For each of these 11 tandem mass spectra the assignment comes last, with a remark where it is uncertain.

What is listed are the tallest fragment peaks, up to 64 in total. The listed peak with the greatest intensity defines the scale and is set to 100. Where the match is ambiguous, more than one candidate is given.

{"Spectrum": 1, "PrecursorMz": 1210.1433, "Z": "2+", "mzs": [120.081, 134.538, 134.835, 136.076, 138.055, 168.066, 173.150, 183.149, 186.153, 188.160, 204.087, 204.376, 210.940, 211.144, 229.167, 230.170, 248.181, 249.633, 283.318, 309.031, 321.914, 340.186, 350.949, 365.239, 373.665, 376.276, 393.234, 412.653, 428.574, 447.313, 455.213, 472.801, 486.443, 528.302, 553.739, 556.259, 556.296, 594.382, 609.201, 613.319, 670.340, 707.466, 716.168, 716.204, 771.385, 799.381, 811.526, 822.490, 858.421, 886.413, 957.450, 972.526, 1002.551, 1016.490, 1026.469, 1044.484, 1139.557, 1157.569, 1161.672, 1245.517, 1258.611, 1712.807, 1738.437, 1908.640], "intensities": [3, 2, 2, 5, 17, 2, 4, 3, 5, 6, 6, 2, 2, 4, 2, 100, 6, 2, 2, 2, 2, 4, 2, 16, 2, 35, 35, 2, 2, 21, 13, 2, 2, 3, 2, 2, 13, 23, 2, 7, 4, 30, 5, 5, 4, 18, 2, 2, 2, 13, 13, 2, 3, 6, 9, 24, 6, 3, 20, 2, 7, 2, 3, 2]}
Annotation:
intact tag	230.17
y1	376.28
b1	393.23
y4	707.47
b8	1044.48
y3	594.38
y2	447.31
y8	1161.67
b5	799.38
a1	365.24
b6	886.41
b7	957.45
b2	556.30
int PLED	455.21
b8-H2O	1026.47
b10	1258.61
b3	613.32
a8	1016.49
b9-H2O	1139.56
immonium Y	136.08
a5	771.39
b4	670.34
int PLE	340.19
int PL	211.14
int PL-CO	183.15
immonium F	120.08
a2	528.30
b9	1157.57
a6	858.42
y5	822.49
b14	1712.81
Peptide: [+229.1629]-YYGGESASITPLEDLFAK[+229.1629]
Certainty: confident

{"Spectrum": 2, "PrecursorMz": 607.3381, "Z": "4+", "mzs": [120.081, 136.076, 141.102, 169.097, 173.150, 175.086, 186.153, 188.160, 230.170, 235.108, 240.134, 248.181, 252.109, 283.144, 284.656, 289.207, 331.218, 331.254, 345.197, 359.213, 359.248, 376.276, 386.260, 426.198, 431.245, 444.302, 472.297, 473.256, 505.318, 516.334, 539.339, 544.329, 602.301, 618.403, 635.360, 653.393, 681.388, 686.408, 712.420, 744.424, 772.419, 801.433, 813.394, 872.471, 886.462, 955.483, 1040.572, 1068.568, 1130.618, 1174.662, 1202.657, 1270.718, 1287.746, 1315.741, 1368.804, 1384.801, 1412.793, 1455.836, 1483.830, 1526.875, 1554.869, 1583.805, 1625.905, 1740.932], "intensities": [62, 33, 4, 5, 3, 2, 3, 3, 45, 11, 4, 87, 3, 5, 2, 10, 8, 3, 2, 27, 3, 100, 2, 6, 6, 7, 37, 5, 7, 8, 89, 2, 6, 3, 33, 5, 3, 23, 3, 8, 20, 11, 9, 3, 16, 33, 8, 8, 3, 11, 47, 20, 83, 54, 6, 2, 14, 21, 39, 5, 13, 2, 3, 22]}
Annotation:
intact tag	230.17
b12	1483.83
a12	1455.84
y7	772.42
b1	331.22
b18++	1040.57
a3	516.33
b3	544.33
b11	1384.80
Peptide: [+229.1629]-TVNGGLLENRTVNGVVLNGDR
Certainty: possible

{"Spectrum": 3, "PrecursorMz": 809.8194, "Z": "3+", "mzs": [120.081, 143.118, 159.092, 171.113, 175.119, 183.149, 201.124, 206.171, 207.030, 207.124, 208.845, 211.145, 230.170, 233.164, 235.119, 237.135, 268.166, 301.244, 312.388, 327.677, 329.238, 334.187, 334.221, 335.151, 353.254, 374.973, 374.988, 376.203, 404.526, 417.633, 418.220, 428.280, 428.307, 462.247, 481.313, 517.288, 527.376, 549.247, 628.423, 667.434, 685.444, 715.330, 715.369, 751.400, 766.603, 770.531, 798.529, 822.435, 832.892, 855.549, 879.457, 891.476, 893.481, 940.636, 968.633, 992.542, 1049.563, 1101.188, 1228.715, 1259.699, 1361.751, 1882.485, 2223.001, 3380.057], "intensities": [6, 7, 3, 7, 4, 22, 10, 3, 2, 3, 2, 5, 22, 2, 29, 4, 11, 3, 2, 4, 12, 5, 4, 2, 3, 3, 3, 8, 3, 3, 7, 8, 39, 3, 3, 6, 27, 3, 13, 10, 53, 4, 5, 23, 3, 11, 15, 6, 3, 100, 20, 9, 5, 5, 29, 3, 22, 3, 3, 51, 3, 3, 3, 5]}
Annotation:
b5	685.44
b2	428.31
b3	527.38
intact tag	230.17
b4	628.42
b1	329.24
int PLG	268.17
b5-H2O	667.43
y8	893.48
int PHV	334.19
y1	175.12
immonium W	159.09
a1	301.24
Peptide: [+229.1629]-VVVTGVGLVTPLGLGAPHVWAR
Certainty: probable

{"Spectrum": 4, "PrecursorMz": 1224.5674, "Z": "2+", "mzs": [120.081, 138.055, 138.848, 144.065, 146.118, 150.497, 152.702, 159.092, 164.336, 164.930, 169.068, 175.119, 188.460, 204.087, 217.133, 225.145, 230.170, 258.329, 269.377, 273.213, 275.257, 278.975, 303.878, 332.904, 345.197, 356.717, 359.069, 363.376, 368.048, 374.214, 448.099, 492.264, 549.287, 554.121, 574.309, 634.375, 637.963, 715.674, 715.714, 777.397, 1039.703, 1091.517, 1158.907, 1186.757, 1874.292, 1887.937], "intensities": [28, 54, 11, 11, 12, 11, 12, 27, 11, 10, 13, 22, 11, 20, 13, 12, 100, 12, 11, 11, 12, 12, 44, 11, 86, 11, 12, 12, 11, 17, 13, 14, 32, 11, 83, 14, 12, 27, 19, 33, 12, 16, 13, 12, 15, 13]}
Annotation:
intact tag	230.17
b1	345.20
y5	574.31
b5	777.40
b3	549.29
immonium F	120.08
immonium W	159.09
y1	175.12
b8	1091.52
b2	492.26
Peptide: [+229.1629]-DFGIDEANMFGFWDWVGGR
Certainty: probable

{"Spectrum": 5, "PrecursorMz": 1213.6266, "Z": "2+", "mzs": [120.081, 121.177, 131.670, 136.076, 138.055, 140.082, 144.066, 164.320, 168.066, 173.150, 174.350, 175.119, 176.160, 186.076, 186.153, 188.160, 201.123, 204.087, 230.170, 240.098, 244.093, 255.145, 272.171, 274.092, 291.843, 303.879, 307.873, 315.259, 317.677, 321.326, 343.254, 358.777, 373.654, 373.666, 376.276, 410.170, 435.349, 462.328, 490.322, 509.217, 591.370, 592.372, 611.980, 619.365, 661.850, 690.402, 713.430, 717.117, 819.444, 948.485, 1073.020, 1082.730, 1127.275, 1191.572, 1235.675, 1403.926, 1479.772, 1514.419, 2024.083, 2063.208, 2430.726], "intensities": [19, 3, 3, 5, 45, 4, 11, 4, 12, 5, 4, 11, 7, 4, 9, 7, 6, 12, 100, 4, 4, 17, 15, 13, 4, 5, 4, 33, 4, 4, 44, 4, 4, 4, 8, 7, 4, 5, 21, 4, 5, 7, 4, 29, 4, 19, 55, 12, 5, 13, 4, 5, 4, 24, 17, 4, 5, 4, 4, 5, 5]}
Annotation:
intact tag	230.17
y6	713.43
b1	343.25
a1	315.26
b3	619.37
b8	1191.57
b2	490.32
immonium F	120.08
b4	690.40
y10	1235.68
y2-NH3	255.15
y2	272.17
b6	948.49
y1	175.12
int FFD	410.17
int SL	201.12
a3	591.37
b5	819.44
a2	462.33
int QD	244.09
Peptide: [+229.1629]-LFEAEEQDLFFDLQSLPR
Certainty: confident

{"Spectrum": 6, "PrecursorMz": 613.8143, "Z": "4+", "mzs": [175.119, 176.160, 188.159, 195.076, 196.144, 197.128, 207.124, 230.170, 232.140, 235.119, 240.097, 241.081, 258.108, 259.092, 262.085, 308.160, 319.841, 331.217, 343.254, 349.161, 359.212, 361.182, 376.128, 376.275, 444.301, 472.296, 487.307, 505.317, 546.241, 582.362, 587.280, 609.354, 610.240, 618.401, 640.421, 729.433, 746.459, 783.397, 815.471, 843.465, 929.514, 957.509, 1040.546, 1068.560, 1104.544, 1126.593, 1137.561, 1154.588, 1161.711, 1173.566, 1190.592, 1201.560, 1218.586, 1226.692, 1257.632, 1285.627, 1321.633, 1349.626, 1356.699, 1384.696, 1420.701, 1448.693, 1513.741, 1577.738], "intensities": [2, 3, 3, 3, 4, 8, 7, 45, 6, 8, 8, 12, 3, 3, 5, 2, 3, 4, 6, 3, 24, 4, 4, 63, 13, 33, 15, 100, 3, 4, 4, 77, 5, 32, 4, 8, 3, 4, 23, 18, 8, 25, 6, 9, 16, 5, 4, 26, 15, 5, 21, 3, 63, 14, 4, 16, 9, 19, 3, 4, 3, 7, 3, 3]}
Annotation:
y2	505.32
b3	609.35
y1	376.28
b8	1218.59
intact tag	230.17
b2	472.30
y3	618.40
b8-CH4SO	1154.59
b6	957.51
b1	359.21
a5	815.47
a8	1190.59
b9	1349.63
b5	843.47
b9-CH4SO	1285.63
b7	1104.54
y2-H2O	487.31
a2	444.30
int EE-H2O	241.08
a9	1321.63
int HP	235.12
int EQ-H2O	240.10
a6	929.51
y4-NH3	729.43
int HP-CO	207.12
b10	1448.69
b7-CH4SO	1040.55
int PHNM[+15.9949]N	610.24
int NM[+15.9949]	262.09
a1	331.22
int NM[+15.9949]N	376.13
b10-CH4SO	1384.70
int PHN	349.16
b11	1577.74
a10	1420.70
int EE	259.09
y4	746.46
b11-CH4SO	1513.74
b6+++	319.84
b8-NH3	1201.56
int EQ	258.11
Peptide: [+229.1629]-EIHPHNM[+15.9949]NMVEEQIEK[+229.1629]
Certainty: probable

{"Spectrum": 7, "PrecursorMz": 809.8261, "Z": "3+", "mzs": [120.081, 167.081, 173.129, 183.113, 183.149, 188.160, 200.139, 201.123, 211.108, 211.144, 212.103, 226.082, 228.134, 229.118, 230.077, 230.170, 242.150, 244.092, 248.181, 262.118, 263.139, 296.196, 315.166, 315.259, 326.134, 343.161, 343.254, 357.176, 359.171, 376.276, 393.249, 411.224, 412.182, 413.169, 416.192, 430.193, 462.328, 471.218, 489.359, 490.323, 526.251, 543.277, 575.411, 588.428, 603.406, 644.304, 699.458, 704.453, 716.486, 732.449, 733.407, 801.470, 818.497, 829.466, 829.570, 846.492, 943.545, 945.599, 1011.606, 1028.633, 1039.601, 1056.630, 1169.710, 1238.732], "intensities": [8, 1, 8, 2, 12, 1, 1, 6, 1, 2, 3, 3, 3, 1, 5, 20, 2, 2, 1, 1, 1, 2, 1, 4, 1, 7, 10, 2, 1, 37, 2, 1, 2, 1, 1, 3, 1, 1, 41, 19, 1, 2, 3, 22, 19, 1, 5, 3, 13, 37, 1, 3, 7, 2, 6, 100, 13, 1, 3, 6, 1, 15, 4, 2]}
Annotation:
b5	846.49
y2	489.36
b4	732.45
y1	376.28
y3	588.43
intact tag	230.17
b3	603.41
b2	490.32
b7	1056.63
b6	943.55
y4	716.49
int PI-CO	183.15
b1	343.25
int LS-CO	173.13
immonium F	120.08
int LND	343.16
a5	818.50
int LS	201.12
y5	829.57
a7	1028.63
int ND	230.08
y4-NH3	699.46
b8	1169.71
a1	315.26
a4	704.45
int SLND	430.19
int LN	228.13
int EN-H2O	226.08
int NP	212.10
a3	575.41
b5-NH3	829.47
b9-H2O	1238.73
int EN	244.09
int LS-H2O	183.11
int PI	211.14
int LQ	242.15
int LEN	357.18
int LN-CO	200.14
b7-NH3	1039.60
a2	462.33
int SLN	315.17
int DL	229.12
int NDLQ	471.22
Peptide: [+229.1629]-LFLENPILSLNDLQVLK[+229.1629]
Certainty: confident

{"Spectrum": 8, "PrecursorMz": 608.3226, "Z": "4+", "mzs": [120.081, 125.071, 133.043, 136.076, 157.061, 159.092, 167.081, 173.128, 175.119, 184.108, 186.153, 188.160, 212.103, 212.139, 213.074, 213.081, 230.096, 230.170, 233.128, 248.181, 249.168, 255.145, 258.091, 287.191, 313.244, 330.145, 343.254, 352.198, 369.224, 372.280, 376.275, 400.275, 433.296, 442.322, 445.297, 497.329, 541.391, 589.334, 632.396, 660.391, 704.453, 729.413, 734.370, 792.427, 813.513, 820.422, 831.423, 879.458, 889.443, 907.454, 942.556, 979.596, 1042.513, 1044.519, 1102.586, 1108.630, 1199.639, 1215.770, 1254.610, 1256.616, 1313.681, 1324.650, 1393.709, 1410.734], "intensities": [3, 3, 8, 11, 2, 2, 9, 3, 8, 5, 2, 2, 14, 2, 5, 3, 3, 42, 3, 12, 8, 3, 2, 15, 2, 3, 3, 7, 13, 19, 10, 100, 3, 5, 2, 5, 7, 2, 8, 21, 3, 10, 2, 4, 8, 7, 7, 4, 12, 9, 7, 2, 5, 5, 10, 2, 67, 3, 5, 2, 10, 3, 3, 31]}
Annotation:
b2	400.28
y8	1199.64
intact tag	230.17
y10	1410.73
b4	660.39
a2	372.28
b1	287.19
int PN	212.10
y3	369.22
b6-H2O	889.44
immonium Y	136.08
y7	1102.59
y9	1313.68
b6	907.45
y5	813.51
a4	632.40
y1	175.12
immonium C(cam)	133.04
int PC[+57.0215]ESK[+229.1629]	831.42
y3-NH3	352.20
b5	820.42
y6	942.56
b3	497.33
int PN-CO	184.11
a5	792.43
a6	879.46
int PC[+57.0215]-CO	230.10
y10-NH3	1393.71
y2-NH3	255.15
int PC[+57.0215]	258.09
int C[+57.0215]ESK[+229.1629]	734.37
int SK[+229.1629]	445.30
Peptide: [+229.1629]-GLPYC[+57.0215]SLPNPC[+57.0215]ESK[+229.1629]PPR
Certainty: confident

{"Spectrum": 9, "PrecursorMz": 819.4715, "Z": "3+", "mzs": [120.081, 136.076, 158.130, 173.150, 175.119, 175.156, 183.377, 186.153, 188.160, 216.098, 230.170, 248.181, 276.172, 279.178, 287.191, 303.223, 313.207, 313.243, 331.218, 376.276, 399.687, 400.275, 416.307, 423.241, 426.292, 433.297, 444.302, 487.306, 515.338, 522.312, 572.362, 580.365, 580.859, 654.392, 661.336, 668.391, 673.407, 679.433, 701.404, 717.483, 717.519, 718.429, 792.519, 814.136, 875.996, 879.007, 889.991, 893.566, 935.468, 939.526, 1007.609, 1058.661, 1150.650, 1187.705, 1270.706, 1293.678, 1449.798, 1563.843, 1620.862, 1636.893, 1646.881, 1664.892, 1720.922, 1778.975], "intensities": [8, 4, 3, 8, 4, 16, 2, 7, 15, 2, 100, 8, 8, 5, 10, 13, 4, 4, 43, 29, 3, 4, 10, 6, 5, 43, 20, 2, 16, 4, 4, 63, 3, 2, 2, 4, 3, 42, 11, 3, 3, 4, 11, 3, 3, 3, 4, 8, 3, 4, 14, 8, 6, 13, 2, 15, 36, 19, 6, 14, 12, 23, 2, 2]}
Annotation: none
Peptide: no reliable match

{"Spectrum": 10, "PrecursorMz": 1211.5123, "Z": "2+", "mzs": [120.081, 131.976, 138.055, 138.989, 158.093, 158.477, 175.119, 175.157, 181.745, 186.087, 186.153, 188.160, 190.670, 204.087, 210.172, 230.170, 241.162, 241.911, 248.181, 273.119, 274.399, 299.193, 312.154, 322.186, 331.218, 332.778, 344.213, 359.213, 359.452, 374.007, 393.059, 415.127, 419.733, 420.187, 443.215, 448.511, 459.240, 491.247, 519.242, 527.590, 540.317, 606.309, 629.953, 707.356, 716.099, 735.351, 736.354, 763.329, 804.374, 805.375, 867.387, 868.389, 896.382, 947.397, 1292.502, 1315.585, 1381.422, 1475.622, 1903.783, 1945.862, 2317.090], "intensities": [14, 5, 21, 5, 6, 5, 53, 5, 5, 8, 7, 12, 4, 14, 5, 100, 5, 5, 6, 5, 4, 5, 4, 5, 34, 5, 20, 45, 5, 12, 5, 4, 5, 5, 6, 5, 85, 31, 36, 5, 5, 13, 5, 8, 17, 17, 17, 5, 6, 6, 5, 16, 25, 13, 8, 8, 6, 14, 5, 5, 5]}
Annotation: none
Peptide: unassigned

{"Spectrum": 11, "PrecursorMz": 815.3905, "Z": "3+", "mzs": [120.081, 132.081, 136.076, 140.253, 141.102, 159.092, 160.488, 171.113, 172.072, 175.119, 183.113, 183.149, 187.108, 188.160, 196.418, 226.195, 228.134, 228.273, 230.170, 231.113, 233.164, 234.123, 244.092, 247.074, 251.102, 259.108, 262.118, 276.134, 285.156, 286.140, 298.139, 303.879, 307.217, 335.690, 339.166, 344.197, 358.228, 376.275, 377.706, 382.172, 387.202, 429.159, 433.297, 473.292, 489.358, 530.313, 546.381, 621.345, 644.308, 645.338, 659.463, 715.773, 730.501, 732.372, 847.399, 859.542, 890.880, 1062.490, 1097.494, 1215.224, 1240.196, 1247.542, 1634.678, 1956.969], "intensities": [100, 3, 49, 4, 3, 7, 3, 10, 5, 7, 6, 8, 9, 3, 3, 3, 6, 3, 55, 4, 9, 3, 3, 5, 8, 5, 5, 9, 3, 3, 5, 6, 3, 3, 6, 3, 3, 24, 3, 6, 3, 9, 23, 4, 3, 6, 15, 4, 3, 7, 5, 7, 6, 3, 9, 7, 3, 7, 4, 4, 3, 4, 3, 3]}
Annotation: none
Peptide: no reliable match

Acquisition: Seasonal, sex-specific whole-body proteome dynamics of the winter-reproducing Lake Baikal amphipod Eulimnogammarus verrucosus were studied in field-collected adults sampled in September, November, December, January and June. Animals were multiplexed with TMT 10-plex labelling. Conditions of this sample: organism: Eulimnogammarus verrucosus; material: whole body; setting: lake littoral, field collected. The protease here was trypsin. Instrument: Q Exactive HF. Fragments with a clear isotope pattern were recalculated as singly charged ions.